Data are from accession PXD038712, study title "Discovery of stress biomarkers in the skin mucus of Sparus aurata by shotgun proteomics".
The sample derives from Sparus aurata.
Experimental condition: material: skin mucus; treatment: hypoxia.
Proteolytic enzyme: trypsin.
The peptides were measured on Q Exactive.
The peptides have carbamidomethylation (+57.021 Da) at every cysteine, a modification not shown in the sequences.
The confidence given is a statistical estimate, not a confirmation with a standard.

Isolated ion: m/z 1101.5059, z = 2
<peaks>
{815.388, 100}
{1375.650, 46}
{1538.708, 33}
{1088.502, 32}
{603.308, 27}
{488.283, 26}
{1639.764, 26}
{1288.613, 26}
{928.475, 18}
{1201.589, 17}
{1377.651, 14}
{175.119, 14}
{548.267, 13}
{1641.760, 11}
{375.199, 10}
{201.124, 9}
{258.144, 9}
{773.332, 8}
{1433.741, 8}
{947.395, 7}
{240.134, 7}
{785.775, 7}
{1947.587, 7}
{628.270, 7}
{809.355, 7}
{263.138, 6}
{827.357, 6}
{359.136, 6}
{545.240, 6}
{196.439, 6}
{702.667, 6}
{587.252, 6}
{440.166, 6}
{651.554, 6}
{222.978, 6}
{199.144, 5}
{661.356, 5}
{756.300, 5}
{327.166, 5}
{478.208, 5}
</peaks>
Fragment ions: y1 +R 175.119; y3 +AE 375.199; y4 +I 488.283; y5 +D 603.308; y7 +PD 815.388; y8 +I 928.475; y9 +C 1088.502; y10 +L 1201.589; y11 +S 1288.613; y12 +S 1375.650; y13 +Y 1538.708; y14 +T 1639.764; b3 +GSL 258.144; b8 827.357; b3-18 240.134; b4-18 327.166; b6-18 545.240; b8-18 809.355; internal-SL 201.124
Best candidate: GSLSSMTYSSLCIPDDIAER [99%]
Mods: only the fixed ones; Elemental formula: C91H148N24O35S2; Calculated mass: 2200.9980 Da; Precursor mass error: -0.4 ppm; Backbone bonds with an ion: 13 of 19; Protein: Lipoxygenase domain-containing protein (LOC115591220, A0A671X1L3); Location: 377-396; Protein's organism: Sparus aurata; Order not fixed by the main ion series: G1-L3, S4-M6, P14-D15, A18-E19